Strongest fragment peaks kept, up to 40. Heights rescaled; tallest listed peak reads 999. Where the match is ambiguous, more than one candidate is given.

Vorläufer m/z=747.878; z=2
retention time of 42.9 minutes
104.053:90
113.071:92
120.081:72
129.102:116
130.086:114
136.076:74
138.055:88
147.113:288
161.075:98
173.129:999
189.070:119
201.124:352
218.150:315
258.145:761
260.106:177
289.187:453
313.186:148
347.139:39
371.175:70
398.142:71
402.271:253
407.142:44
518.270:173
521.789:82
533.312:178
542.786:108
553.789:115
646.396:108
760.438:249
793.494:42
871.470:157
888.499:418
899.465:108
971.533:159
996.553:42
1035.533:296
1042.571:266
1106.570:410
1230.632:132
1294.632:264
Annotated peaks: 173.13 a2, 258.15 b3, 289.19 y3, 888.50 y8, 1106.57 y10, 201.12 b2, 218.15 y2, 1035.53 y9, 147.11 y1, 1042.57 y10-CH4SO, 1294.63 y12, 402.27 y4, 760.44 y7, 533.31 y5, 260.11 int. GMA, 518.27 y9^2+, 971.53 y9-CH4SO, 871.47 y8-NH3, 1230.63 y12-CH4SO, 189.07 int. GM, 129.10 y1-H2O, 553.79 y10^2+, 130.09 y1-NH3, 646.40 y6, 161.08 int. GM-CO, 104.05 imm(M), 521.79 y10-CH4SO^2+, 371.18 b4-H2O, 407.14 int. GMAM[Oxidation], 347.14 int. AM[Oxidation]Q
ID: SIGMAM[Oxidation]QNLMLAAK
Assignment confidence: secure, 99%
PTMs: oxidation on M6 | Chemical formula: C62H111N17O19S3 | Theoretical neutral mass: 1493.7404 Da | Matched intensity: 90% | Bond coverage: 12 of 13 | Protein's organism: Synechocystis sp. | Precursor neutral mass: 1493.741 Da | Order taken from the database: S1-I2

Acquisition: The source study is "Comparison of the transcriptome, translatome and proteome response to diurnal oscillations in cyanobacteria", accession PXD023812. organism=Synechocystis sp. PCC 6803 substr. GT-I. Experimental condition: strain: PCC 6803 substrain GT-I; material: cells; medium: BG-11; setting: turbidostat photobioreactor, artificial day-night light regime, 7% CO2. Peptides were generated by digestion with trypsin. Recorded with HCD fragmentation (instrument: Q Exactive HF).